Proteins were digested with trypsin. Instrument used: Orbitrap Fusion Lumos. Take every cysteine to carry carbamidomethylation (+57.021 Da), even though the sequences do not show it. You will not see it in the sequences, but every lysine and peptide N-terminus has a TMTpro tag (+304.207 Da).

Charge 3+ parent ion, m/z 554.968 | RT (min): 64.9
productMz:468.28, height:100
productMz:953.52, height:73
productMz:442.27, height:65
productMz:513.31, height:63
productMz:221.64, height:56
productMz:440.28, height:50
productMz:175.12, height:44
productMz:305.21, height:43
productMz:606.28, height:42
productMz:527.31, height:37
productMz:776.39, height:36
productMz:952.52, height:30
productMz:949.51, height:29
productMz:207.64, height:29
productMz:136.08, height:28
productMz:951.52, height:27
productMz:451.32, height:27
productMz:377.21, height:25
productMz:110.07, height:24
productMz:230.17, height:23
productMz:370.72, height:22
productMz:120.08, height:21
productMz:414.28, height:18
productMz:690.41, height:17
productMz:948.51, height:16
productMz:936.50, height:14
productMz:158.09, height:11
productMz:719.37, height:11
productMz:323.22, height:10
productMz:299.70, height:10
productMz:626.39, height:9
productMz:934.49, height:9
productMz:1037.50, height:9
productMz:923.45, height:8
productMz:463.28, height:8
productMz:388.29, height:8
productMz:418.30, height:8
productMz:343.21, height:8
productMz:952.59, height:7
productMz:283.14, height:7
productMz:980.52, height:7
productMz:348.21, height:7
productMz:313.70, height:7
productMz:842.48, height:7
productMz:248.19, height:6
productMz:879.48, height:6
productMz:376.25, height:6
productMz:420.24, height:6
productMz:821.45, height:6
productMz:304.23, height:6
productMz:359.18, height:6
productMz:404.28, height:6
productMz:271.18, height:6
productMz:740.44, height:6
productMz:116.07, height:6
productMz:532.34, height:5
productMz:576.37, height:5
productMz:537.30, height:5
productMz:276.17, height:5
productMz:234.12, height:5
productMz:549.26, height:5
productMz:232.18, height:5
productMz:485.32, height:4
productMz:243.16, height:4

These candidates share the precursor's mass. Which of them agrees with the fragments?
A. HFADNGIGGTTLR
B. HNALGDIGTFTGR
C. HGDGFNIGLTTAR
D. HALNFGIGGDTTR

Candidate D. Matched b and y ions per candidate: 3 for A, 6 for B, 3 for C and 16 for D.

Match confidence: 99%
Identified fragments: 175.12 y1 +R, 276.17 y2 +T, 377.21 y3 +T, 549.26 y5 +GD, 606.28 y6 +G, 719.37 y7 +I, 776.39 y8 +G, 923.45 y9 +F, 1037.50 y10 +N, 442.27 b1 +H, 221.64 b1++, 513.31 b2 +A, 626.39 b3 +L, 313.70 b3++, 740.44 b4 +N, 370.72 b4++, 158.09 y1-NH3, 414.28 a1, 485.32 a2, 110.07 imm H, 120.08 imm F, 305.21 intact tag